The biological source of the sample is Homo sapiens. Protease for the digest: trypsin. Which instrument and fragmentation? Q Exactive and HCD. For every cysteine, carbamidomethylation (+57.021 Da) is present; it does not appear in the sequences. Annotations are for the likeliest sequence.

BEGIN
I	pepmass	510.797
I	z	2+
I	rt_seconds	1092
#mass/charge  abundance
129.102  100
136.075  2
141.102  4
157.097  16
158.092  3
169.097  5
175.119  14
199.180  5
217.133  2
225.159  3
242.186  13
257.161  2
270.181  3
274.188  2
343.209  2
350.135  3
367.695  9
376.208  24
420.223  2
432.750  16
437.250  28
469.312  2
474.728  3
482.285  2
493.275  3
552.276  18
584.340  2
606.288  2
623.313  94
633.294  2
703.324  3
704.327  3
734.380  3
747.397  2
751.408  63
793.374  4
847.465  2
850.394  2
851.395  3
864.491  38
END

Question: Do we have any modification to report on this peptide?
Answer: Negative.

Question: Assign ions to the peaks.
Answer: a2 = 129.102, imm Y = 136.075, b2 = 157.097, y1-NH3 = 158.092, y1 = 175.119, a3 = 242.186, y2-NH3 = 257.161, b3 = 270.181, y2 = 274.188, internal-ADY = 350.135, y6-NH3 2+ = 367.695, y6 2+ = 376.208, y3-NH3 = 420.223, y7 2+ = 432.750, y3 = 437.250, b5 = 469.312, y8 2+ = 482.285, y4 = 552.276, b6 = 584.340, y5-NH3 = 606.288, y5 = 623.313, y6-NH3 = 734.380, b7 = 747.397, y6 = 751.408, y7-NH3 = 847.465, y7 = 864.491

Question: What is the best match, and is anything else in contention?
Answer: GVLKADYVR
Est. probability: 0.99

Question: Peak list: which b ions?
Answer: b2, b3, b5, b6 and b7.